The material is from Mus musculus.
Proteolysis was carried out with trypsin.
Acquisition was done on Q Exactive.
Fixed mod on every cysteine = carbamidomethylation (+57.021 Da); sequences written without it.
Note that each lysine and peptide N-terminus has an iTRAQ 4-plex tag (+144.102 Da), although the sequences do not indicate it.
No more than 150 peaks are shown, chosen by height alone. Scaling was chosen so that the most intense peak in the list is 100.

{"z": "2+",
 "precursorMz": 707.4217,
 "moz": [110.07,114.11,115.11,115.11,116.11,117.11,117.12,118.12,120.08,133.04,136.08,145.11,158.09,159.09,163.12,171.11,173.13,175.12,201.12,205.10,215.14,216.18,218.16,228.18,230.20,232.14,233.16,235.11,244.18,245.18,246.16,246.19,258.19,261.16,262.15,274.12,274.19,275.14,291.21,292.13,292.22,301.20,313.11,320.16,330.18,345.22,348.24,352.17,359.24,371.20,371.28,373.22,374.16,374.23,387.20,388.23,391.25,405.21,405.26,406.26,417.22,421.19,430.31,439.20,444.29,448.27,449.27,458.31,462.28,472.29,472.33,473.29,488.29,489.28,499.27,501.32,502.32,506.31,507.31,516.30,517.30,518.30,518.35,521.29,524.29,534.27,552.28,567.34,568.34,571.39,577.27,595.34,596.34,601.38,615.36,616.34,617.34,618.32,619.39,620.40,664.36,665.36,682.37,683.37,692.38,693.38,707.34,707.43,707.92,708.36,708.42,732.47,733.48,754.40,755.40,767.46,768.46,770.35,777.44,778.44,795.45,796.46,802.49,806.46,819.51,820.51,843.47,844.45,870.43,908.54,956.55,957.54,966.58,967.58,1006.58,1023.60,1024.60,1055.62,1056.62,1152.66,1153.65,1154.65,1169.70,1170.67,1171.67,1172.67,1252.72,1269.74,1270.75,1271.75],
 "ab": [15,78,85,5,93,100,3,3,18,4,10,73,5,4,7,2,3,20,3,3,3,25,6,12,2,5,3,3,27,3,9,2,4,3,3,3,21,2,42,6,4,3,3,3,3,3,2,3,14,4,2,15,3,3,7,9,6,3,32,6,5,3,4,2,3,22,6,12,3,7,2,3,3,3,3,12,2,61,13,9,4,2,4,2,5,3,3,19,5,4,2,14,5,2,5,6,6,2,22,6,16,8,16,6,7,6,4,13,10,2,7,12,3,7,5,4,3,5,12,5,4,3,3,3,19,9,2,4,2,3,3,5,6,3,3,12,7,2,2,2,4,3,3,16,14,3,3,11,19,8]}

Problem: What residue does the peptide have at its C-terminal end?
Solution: K, lysine.

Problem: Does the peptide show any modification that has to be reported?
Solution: No modification to report.

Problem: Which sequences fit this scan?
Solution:
1. VFGFSLITNK	0.99

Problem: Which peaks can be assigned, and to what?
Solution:
291.21: y1
405.26: y2
506.31: y3
619.39: y4
732.47: y5
819.51: y6
966.58: y7
1023.60: y8
1170.67: y9
244.18: b1
391.25: b2
448.27: b3
595.34: b4
682.37: b5
795.45: b6
908.54: b7
274.19: y1-NH3
388.23: y2-NH3
488.29: y3-H2O
489.28: y3-NH3
601.38: y4-H2O
802.49: y6-NH3
1006.58: y8-NH3
1152.66: y9-H2O
1153.65: y9-NH3
664.36: b5-H2O
777.44: b6-H2O
216.18: a1
567.34: a4
767.46: a6
173.13: internal-SL-CO
201.12: internal-SL
205.10: internal-FG
215.14: internal-IT
235.11: internal-FS
274.12: internal-GFS-H2O
292.13: internal-GFS
352.17: internal-FGF
405.21: internal-GFSL
439.20: internal-FGFS
120.08: F immonium
145.11: cleaved tag
114.11: reporter
115.11: reporter
115.11: reporter
116.11: reporter
117.11: reporter
117.12: reporter
118.12: reporter isotope
245.18: b1 isotope
292.22: y1 isotope
406.26: y2 isotope
449.27: b3 isotope
507.31: y3 isotope
568.34: a4 isotope
596.34: b4 isotope
620.40: y4 isotope
665.36: b5-H2O isotope
683.37: b5 isotope
733.48: y5 isotope
768.46: a6 isotope
778.44: b6-H2O isotope
796.46: b6 isotope
820.51: y6 isotope
967.58: y7 isotope
1024.60: y8 isotope
1154.65: y9-NH3 isotope
1171.67: y9 isotope
1172.67: y9 2nd isotope